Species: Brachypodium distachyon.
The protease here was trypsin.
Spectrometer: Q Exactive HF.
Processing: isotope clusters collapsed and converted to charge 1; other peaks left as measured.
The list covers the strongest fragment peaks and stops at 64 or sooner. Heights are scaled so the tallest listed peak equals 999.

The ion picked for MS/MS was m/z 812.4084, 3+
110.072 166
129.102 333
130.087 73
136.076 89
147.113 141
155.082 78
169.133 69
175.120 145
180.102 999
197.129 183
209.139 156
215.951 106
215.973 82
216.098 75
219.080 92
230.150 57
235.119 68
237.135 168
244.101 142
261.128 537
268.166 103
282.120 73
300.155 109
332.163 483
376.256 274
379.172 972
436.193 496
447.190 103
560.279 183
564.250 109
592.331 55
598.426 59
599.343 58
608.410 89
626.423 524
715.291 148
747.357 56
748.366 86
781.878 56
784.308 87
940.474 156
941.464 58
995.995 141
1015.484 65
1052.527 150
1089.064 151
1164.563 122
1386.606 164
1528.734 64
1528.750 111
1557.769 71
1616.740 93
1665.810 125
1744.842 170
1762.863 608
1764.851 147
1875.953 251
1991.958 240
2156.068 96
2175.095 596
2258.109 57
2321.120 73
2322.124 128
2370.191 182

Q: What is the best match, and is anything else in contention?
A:
1. IM[Oxidation]ALDLPHGGHLSHGYQTDTKK, secure

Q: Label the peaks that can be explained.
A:
immonium H	110.072
y1-H2O	129.102
y1-NH3	130.087
immonium Y	136.076
y1	147.113
b2-CH4SO	197.129
b2	261.128
b3-CH4SO	268.166
int(SHG)	282.120
int(ALD)	300.155
b3	332.163
y3	376.256
int(M[Oxidation]ALD)	447.190
b5	560.279
y5	592.331
y8	940.474
y18^2	995.995
y19^2	1052.527
y10	1164.563
y14	1528.750
y15	1665.810
y16-H2O	1744.842
y16	1762.863
y17	1875.953
y20	2175.095
y21	2322.124

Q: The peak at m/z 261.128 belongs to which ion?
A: It is b2 at m/z 261.128: the first 2 residues (IM), charge 1+.